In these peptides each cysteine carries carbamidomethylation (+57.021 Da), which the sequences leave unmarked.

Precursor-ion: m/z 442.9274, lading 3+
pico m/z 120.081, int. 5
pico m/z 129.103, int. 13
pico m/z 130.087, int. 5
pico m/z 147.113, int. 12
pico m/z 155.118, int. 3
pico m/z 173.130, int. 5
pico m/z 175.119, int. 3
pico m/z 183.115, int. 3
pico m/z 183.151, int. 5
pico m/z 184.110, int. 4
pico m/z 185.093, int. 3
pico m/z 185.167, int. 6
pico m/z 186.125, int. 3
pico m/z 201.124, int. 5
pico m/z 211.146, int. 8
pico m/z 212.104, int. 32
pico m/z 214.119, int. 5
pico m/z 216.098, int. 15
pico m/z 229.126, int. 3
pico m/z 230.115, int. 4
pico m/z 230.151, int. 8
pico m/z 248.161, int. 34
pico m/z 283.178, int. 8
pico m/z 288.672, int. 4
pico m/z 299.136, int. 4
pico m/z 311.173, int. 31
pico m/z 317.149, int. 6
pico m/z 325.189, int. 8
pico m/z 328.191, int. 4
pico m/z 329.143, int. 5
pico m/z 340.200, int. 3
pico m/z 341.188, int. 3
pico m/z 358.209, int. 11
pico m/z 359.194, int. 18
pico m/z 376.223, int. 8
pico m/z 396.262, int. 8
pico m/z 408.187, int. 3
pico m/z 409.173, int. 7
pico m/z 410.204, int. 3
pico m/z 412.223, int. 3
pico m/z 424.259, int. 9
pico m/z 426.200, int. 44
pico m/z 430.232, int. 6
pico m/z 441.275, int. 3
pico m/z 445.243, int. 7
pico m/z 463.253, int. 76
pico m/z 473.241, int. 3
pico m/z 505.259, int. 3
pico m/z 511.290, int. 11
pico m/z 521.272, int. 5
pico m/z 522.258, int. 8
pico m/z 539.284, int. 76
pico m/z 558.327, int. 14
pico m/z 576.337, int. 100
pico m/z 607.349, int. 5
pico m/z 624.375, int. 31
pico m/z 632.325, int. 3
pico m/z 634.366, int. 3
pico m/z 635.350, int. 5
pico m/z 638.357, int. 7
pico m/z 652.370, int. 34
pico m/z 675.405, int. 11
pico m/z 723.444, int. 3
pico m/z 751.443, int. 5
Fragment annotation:
129.103  y(1)-H2O
130.087  y(1)-NH3
147.113  y(1)
173.130  int(LS-CO)
183.115  int(LS-H2O)
183.151  a(2)
184.110  int(PN-CO)
186.125  int(NV-CO)
201.124  int(LS)
211.146  b(2)
212.104  int(PN)
214.119  int(NV)
216.098  int(SQ)
230.115  int(QT)
230.151  y(2)-H2O
248.161  y(2)
288.672  y(5)++
299.136  int(SQT-H2O)
311.173  int(PNV)
317.149  int(SQT)
325.189  b(3)
328.191  int(VDL)
358.209  y(3)-H2O
359.194  y(3)-NH3
376.223  y(3)
396.262  a(4)
424.259  b(4)
426.200  int(PNVD)
430.232  int(LSQT)
441.275  int(DLVL)
445.243  y(4)-H2O
463.253  y(4)
511.290  a(5)
521.272  b(5)-H2O
522.258  b(5)-NH3
539.284  b(5)
558.327  y(5)-H2O
576.337  y(5)
607.349  y(11)++
624.375  a(6)
634.366  b(6)-H2O
635.350  b(6)-NH3
638.357  int(PNVDLV)
652.370  b(6)
675.405  y(6)
723.444  a(7)
751.443  b(7)
Likeliest peptide: LPNVDLVLSQTK
Probability correct: 99%
Mods: none
Formula: C59H103N15O19
Backbone bonds with an ion: 11 of 11
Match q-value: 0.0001
Protein match: Laminin subunit beta-3 (LAMB3, Q13751)
Protein positions: 942-953
Measured neutral mass: 1325.760 Da
Order not shown by the fragments: none

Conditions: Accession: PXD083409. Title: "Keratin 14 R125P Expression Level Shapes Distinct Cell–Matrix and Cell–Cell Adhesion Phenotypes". Sample: Homo sapiens. Recorded for this sample: material: integrin adhesion complexes from keratinocytes; time: 72 h culture; extract: DTBP-crosslinked integrin adhesion complex isolation, in-gel trypsin digestion. Protease: trypsin. MS instrument: Q Exactive HF.